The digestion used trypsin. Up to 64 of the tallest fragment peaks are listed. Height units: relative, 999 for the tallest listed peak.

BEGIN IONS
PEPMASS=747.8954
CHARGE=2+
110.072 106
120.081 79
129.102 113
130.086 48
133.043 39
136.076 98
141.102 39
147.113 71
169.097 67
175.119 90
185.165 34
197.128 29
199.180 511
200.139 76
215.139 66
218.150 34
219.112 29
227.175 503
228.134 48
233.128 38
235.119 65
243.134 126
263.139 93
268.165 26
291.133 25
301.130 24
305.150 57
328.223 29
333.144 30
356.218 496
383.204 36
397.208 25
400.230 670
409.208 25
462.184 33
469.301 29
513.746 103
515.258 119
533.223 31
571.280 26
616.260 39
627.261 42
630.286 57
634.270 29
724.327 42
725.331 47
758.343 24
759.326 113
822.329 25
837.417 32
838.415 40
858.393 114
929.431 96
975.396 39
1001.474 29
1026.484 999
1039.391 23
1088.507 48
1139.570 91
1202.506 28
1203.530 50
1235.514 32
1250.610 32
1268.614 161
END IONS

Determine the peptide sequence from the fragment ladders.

A precursor at m/z 747.8954 with charge 2+ means a neutral mass of 1493.776 Da.

The y ions, taken from the C-terminus, build up from water plus a proton (19.018):
y1 175.119: +156.101 = R
y3 400.230: +225.111 = possibly P + Q
y4 515.258: +115.028 = D
y5 630.286: +115.028 = D
y6 759.326: +129.040 = E
y7 858.393: +99.067 = V
y8 929.431: +71.038 = A
y9 1026.484: +97.053 = P
y10 1139.570: +113.086 = L/I
y11 1268.614: +129.044 = E
Step from the last y ion to MH+: 226.17 = perhaps L/I + L/I

The b ladder begins at 1.007 (a proton) and is read from the N-terminus:
b2 227.175: +226.168 = perhaps L/I + L/I
b3 356.218: +129.043 = E
b4 469.301: +113.083 = L/I

That gives [226.168]ELPAVEDD[225.111]R; these steps do not settle the rest. Each L may be isoleucine.

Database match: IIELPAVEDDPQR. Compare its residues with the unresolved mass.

226.168: II, 226.168 by calculation
225.111: PQ, 225.111 by calculation
The peptide's calculated mass is 1493.773 Da.

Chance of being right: 99%
Peak identities:
141.102 PA-CO internal
169.097 PA internal
175.119 y1
199.180 a2
215.139 IE-CO internal
227.175 b2
243.134 IE internal
268.165 PAV internal
328.223 a3
356.218 b3
383.204 y3-NH3
397.208 PAVE internal
400.230 y3
469.301 b4
513.746 y9++
515.258 y4
627.261 PAVEDD internal
630.286 y5
759.326 y6
858.393 y7
929.431 y8
1026.484 y9
1139.570 y10
1250.610 y11-H2O
1268.614 y11